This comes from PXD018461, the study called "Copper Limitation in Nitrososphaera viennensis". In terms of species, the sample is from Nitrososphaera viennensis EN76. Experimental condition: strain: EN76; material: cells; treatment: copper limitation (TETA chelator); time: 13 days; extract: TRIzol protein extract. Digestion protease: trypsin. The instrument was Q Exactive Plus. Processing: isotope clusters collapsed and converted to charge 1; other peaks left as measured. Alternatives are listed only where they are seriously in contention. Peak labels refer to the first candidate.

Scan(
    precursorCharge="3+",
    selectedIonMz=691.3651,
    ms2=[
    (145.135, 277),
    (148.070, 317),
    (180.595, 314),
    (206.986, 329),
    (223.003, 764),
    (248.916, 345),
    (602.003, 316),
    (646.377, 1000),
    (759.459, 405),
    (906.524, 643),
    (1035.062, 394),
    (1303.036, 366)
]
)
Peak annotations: 646.377: y6; 759.459: y7; 906.524: y8
Candidate sequences: {"LLSSYSDSELAFLLDAVTK": "weak, 60%"}
Neutral mass: 2071.073 Da